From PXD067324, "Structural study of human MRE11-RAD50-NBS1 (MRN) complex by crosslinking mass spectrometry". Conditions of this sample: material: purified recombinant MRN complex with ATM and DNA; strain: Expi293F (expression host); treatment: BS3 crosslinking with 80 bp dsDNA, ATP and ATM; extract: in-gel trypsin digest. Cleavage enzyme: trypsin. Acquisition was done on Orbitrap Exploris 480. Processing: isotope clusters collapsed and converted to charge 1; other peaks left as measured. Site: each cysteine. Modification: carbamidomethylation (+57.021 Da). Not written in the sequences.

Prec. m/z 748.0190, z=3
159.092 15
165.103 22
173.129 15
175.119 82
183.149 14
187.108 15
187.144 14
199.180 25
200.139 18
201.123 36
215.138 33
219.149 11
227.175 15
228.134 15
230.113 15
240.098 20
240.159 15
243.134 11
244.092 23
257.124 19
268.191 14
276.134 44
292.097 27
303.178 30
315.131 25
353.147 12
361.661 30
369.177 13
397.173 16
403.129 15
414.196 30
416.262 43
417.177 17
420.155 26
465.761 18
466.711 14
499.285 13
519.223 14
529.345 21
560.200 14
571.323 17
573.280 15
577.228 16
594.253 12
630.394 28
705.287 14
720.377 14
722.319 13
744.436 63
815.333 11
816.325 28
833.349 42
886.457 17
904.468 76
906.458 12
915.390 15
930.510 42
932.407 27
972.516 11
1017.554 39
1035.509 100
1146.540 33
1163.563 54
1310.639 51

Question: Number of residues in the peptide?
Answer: 18 residues.

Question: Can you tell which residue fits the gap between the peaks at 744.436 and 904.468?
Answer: Difference 160.032, in line with cysteine (C) with carbamidomethylation (residue mass 160.031).

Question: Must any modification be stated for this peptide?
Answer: Yes, record dioxidation on M5.

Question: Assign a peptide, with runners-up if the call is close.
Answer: QDAVM[Dioxidation]QQVFQMCNTLLQR
Certainty: 0.90

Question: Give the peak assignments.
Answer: 175.119 [y1] | 187.144 [internal TL-CO] | 199.180 [internal LL-CO] | 200.139 [internal QV-CO] | 215.138 [internal TL] | 227.175 [internal LL] | 228.134 [internal QV] | 244.092 [b2] | 257.124 [internal QQ] | 276.134 [internal FQ] | 292.097 [internal M[Dioxidation]Q] | 303.178 [y2] | 315.131 [b3] | 397.173 [b4-NH3] | 414.196 [b4] | 416.262 [y3] | 420.155 [internal M[Dioxidation]QQ] | 519.223 [internal VM[Dioxidation]QQ] | 529.345 [y4] | 560.200 [b5-NH3] | 573.280 [y9-H2O^2+] | 577.228 [b5] | 630.394 [y5] | 705.287 [b6] | 744.436 [y6] | 815.333 [b7-H2O] | 816.325 [b7-NH3] | 833.349 [b7] | 886.457 [y7-H2O] | 904.468 [y7] | 915.390 [b8-NH3] | 932.407 [b8] | 1035.509 [y8] | 1146.540 [y9-NH3] | 1163.563 [y9] | 1310.639 [y10]

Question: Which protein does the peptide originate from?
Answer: Serine-protein kinase ATM (ATM, Q13315), residues 2724 to 2741.